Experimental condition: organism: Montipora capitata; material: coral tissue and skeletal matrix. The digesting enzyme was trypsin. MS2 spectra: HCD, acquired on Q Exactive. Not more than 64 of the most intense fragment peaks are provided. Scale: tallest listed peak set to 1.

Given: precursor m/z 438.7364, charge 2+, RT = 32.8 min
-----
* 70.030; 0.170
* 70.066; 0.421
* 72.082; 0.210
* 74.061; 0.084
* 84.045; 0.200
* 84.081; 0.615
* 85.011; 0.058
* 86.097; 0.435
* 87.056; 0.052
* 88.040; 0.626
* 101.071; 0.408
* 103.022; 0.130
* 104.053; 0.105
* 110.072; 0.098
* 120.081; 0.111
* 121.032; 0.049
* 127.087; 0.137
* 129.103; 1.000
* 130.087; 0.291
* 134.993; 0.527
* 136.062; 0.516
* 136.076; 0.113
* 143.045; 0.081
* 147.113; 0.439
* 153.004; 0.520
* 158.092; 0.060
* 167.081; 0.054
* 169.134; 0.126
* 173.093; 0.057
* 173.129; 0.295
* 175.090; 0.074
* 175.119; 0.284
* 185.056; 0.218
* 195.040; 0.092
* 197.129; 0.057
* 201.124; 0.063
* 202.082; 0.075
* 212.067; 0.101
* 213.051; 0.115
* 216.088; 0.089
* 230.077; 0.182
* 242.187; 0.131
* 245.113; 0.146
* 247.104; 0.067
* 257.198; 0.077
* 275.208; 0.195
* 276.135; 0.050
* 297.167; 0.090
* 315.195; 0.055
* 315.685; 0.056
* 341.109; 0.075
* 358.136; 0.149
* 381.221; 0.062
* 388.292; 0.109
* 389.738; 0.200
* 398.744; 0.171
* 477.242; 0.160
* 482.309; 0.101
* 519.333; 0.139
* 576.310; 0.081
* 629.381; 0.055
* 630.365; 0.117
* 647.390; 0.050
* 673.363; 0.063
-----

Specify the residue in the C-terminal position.
The residue is lysine (K).

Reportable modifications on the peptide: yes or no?
Negative.

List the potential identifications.
NDQMKLK
Certainty: 90%
Other possibilities: n/a

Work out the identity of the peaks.
147.113 [y1], 388.292 [y3], 519.333 [y4], 647.390 [y5], 230.077 [b2], 358.136 [b3], 129.103 [y1-H2O], 130.087 [y1-NH3], 242.187 [y2-H2O], 630.365 [y5-NH3], 315.685 [y5-NH3^2], 212.067 [b2-H2O], 213.051 [b2-NH3], 341.109 [b3-NH3], 87.056 [a1], 202.082 [a2], 84.045 [Q-NH3 immonium], 84.081 [K-NH3 immonium], 86.097 [L/I immonium], 88.040 [D immonium], 101.071 [Q immonium], 104.053 [M immonium]